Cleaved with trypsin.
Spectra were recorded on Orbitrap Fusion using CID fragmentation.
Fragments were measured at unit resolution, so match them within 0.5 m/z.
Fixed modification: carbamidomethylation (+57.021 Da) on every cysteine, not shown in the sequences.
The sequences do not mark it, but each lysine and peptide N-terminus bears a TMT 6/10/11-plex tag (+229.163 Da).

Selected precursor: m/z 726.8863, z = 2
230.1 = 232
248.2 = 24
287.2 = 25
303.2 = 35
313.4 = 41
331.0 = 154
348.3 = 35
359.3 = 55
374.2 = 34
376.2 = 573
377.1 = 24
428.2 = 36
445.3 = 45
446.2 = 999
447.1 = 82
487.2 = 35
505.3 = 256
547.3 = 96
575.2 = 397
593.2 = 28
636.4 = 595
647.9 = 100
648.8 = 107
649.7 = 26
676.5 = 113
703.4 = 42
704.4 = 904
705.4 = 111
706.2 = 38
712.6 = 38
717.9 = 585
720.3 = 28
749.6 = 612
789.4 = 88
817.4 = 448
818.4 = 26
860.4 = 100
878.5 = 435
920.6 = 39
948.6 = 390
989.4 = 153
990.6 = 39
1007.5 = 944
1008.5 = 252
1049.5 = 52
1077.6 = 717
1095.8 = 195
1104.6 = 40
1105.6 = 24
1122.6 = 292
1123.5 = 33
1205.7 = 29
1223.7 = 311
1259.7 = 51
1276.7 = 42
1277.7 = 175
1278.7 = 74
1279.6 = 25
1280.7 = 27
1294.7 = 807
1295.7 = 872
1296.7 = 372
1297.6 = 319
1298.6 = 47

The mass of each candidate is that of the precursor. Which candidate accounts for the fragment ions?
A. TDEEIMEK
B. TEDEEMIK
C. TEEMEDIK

Choice A, TDEEIMEK. Counting the matched b and y ions gives 14 for A, 8 for B and 5 for C.

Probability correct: 99%
Peaks accounted for: 303.2 [a1] | 359.3 [y1-NH3] | 376.2 [y1] | 377.1 [y1+i] | 428.2 [b2-H2O] | 446.2 [b2] | 447.1 [b2+i] | 487.2 [y2-H2O] | 505.3 [y2] | 547.3 [a3] | 575.2 [b3] | 636.4 [y3] | 704.4 [b4] | 705.4 [b4+i] | 717.9 [prec-H2O(2+)] | 749.6 [y4] | 789.4 [a5] | 817.4 [b5] | 818.4 [b5+i] | 860.4 [y5-H2O] | 878.5 [y5] | 920.6 [a6] | 948.6 [b6] | 989.4 [y6-H2O] | 1007.5 [y6] | 1008.5 [y6+i] | 1049.5 [a7] | 1077.6 [b7] | 1104.6 [y7-H2O] | 1122.6 [y7] | 1123.5 [y7+i]